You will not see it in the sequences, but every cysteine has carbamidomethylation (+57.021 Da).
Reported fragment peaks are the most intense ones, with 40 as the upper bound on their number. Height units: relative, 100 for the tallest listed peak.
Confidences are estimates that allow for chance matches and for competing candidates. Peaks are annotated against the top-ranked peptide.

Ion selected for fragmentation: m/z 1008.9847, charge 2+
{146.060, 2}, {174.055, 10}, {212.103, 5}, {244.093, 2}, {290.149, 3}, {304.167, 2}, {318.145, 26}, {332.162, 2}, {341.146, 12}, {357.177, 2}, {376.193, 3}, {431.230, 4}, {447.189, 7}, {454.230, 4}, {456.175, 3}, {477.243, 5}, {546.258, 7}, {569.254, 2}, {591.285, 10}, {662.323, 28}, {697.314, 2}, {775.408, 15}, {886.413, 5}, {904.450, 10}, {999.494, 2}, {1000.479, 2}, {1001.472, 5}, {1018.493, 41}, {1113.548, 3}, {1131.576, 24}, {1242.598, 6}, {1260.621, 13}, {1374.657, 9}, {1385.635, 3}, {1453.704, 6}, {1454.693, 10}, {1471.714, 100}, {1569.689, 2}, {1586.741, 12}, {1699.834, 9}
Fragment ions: 376.193 -> y3 +NSR | 477.243 -> y4 +T | 591.285 -> y5 +N | 662.323 -> y6 +A | 775.408 -> y7 +I | 904.450 -> y8 +E | 1018.493 -> y9 +N | 1131.576 -> y10 +I | 1260.621 -> y11 +E | 1374.657 -> y12 +N | 1471.714 -> y13 +P | 1586.741 -> y14 +D | 1699.834 -> y15 +L | 318.145 -> b2 +VW[+31.9898] | 431.230 -> b3 +L | 546.258 -> b4 +D | 1001.472 -> y9-NH3 | 1242.598 -> y11-H2O | 1453.704 -> y13-H2O | 1454.693 -> y13-NH3 | 290.149 -> a2 | 1000.479 -> precursor-NH3++ | 212.103 -> internal PN | 244.093 -> internal NE | 304.167 -> internal W[+31.9898]L-CO | 332.162 -> internal W[+31.9898]L | 341.146 -> internal PNE | 357.177 -> internal NEI | 447.189 -> internal W[+31.9898]LD | 454.230 -> internal PNEI | 456.175 -> internal DPNE | 697.314 -> internal PNEINE
Best candidate: VW[+31.9898]LDPNEINEIANTNSR - very likely
Modifications: dioxidation on W2; Chemical formula: C85H133N25O32; Precursor mass error: +0.0 ppm; Neutral mass: 2015.955 Da; Order not fixed by the main ion series: V1-W2, N15-R17

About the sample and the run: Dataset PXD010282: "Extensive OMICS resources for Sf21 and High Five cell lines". Organisms in this study: Spodoptera frugiperda and Trichoplusia ni. Experimental condition: strain: High Five; material: cells; extract: tryptic peptides, high pH reversed-phase prefractionated; method: MaxQuant Andromeda peak list, HCD FTMS. Proteolysis: trypsin. Note that fragments of known charge are reported as if singly charged.